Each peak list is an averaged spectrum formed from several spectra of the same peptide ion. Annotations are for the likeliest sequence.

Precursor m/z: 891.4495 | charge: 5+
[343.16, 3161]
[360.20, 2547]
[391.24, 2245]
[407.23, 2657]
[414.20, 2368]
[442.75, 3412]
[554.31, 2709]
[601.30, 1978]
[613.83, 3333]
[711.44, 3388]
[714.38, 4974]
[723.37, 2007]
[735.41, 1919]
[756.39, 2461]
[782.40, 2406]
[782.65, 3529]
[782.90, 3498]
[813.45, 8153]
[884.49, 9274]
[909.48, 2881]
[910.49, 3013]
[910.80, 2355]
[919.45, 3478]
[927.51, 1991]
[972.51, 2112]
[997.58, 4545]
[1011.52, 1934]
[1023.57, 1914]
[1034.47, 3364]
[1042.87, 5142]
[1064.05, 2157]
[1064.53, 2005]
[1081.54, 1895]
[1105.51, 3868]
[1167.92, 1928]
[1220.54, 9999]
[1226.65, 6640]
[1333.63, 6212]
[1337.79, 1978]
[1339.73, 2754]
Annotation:
1042.87 → y28(3+)
782.90 → y14(2+)+i
711.44 → b6
910.49 → y17-NH3(2+)
782.40 → y14(2+)
910.80 → y24(3+)
735.41 → y7
Shortlist:
  LIIEELLEDGSDPDALYTIEHHLSADDLETLEKAAVEAFK | 60%

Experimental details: The analysed material came from Escherichia coli. Ion dissociation was performed by HCD.